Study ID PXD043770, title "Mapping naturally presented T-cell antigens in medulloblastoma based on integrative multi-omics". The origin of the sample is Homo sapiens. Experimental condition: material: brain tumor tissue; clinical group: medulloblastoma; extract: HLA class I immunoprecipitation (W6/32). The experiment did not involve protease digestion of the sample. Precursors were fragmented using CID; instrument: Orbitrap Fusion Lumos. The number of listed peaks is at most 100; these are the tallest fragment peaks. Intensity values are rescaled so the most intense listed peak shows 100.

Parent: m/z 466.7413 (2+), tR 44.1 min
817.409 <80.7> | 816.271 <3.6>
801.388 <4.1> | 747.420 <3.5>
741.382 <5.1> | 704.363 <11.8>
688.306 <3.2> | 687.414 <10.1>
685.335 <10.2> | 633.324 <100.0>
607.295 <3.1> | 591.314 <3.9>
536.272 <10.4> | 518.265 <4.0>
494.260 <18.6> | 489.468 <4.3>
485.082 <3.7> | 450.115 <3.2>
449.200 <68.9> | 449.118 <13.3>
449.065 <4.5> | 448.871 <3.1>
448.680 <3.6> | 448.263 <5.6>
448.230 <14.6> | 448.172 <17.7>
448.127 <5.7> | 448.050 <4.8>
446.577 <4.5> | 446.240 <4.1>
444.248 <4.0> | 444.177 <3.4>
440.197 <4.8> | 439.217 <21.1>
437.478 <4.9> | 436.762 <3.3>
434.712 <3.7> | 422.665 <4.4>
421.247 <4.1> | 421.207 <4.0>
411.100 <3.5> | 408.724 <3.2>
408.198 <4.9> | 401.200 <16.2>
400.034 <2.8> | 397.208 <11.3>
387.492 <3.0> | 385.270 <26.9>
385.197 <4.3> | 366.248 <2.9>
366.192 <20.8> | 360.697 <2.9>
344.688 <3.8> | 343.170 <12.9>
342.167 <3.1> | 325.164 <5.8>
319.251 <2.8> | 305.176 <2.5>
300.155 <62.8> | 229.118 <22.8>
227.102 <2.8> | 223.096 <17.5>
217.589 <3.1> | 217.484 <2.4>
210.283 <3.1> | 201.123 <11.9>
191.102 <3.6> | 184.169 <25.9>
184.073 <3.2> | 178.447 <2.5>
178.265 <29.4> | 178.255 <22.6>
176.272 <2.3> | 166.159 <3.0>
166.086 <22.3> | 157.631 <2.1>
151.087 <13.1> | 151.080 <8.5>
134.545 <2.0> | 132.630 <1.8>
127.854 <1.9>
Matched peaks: 342.17 -> y3, 439.22 -> y4, 536.27 -> y5, 633.32 -> y6, 704.36 -> y7, 229.12 -> b2, 300.16 -> b3, 397.21 -> b4, 494.26 -> b5, 591.31 -> b6, 817.41 -> b8, 227.10 -> y2-H2O, 421.21 -> y4-H2O, 518.27 -> y5-H2O, 201.12 -> a2
First choice: VEAPPPPEP (very high)
PTMs: none; Formula: C43H65N9O14; Mass error: +3.2 ppm; Share of listed intensity explained: 41%; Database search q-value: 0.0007; Protein match: Adipocyte enhancer-binding protein 1 (AEBP1, Q8IUX7); Protein positions: 54-62; Measured neutral mass: 931.468 Da